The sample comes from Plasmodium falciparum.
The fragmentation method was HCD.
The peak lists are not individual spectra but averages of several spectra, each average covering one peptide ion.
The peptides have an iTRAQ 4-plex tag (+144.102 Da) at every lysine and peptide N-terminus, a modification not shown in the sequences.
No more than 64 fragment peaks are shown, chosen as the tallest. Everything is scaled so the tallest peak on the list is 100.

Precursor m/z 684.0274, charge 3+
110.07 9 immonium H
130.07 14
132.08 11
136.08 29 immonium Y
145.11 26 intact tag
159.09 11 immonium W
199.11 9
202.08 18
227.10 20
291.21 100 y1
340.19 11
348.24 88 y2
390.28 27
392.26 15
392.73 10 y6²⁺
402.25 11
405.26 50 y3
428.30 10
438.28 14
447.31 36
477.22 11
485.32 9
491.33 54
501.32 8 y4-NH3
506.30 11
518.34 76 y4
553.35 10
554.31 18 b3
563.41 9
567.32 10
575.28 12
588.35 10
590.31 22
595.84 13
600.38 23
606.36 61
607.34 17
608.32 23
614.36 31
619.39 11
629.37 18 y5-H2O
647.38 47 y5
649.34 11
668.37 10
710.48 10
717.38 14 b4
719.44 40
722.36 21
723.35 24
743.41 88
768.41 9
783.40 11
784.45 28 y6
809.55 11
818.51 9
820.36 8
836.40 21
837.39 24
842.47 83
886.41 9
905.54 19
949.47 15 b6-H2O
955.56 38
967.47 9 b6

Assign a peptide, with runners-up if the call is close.
VYFYYSWIHELGGK
Confidence: 0.99

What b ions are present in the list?
b3, b4 and b6.

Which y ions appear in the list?
y1, y2, y3, y4, y5 and y6.

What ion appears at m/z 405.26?
The m/z 405.26 peak is y3, meaning the last 3 residues (GGK), charge 1+.